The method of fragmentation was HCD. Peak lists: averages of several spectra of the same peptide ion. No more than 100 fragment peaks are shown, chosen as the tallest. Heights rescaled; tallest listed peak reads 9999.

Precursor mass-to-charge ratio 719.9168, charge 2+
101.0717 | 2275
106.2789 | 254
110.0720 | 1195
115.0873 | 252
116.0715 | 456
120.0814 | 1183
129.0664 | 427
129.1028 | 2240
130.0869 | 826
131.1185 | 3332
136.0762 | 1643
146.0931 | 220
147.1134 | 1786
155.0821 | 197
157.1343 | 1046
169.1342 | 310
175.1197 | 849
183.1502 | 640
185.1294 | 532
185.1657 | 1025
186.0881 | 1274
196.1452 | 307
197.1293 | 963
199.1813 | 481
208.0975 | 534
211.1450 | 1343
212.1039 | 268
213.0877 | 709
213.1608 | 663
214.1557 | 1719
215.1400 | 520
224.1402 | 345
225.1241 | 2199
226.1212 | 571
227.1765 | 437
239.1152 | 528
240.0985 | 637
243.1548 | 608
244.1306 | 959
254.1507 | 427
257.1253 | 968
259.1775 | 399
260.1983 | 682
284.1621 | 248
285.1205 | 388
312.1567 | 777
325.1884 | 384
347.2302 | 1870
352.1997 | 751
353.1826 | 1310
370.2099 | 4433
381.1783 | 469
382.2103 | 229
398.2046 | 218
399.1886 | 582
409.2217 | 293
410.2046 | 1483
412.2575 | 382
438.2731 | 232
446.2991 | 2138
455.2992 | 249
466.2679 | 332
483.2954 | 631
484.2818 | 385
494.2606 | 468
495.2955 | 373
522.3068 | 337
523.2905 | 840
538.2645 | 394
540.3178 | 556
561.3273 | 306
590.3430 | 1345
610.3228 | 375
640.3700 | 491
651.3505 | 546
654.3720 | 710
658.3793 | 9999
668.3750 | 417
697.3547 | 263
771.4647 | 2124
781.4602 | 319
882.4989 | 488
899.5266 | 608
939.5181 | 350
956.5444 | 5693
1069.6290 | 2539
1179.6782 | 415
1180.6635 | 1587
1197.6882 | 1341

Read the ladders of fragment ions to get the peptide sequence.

With m/z 719.9168 and charge 2+, the precursor has a neutral mass of 1437.819 Da.

Starting from water plus a proton (19.018), the y series reads from the C-terminus:
y1 147.1134: +128.0956 = K
y2 260.1983: +113.0849 = L/I
y3 347.2302: +87.0319 = S
y4 446.2991: +99.0689 = V
y5 561.3273: +115.0282 = D
y6 658.3793: +97.0520 = P
y7 771.4647: +113.0854 = L/I
y8 899.5266: +128.0619 = Q
y9 956.5444: +57.0178 = G
y10 1069.6290: +113.0846 = L/I
y11 1197.6882: +128.0592 = Q
Last y ion to whole peptide (MH+): 241.14 = tentatively L/I + Q, order unknown

With a proton (1.007) as the starting point, the b ladder from the N-terminus reads:
b(n) 370.2099: +369.2026 = a gap, not read here
b(n) 483.2954: +113.0855 = L/I
b(n) 540.3178: +57.0224 = G
b(n) 668.3750: +128.0572 = Q
b(n) 781.4602: +113.0852 = L/I

These singly charged ions give only part of the sequence: <241.14>QLGQLPDVSLK. Read L as L or I.

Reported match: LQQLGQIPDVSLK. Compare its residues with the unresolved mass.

241.14: LQ, 241.143 by calculation
The peptide's calculated mass is 1437.819 Da.

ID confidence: confident, 99%
What each peak is: 101.0717 immonium Q, 129.1028 y1-18, 130.0869 y1-17, 147.1134 y1, 183.1502 IP-28 internal, 186.0881 GQ internal, 211.1450 IP internal, 213.0877 PD internal, 214.1557 a2, 224.1402 b2-18, 225.1241 b2-17, 257.1253 QQ internal, 260.1983 y2, 312.1567 PDV internal, 347.2302 y3, 352.1997 b3-18, 353.1826 b3-17, 370.2099 b3, 399.1886 PDVS internal, 412.2575 LGQI internal, 446.2991 y4, 455.2992 a4, 466.2679 b4-17, 483.2954 b4, 522.3068 b5-18, 523.2905 b5-17, 540.3178 b5, 561.3273 y5, 590.3430 y11-18^2, 640.3700 y6-18, 651.3505 b6-17, 654.3720 y12-18^2, 658.3793 y6, 668.3750 b6, 771.4647 y7, 781.4602 b7, 882.4989 y8-17, 899.5266 y8, 939.5181 y9-17, 956.5444 y9, 1069.6290 y10, 1180.6635 y11-17, 1197.6882 y11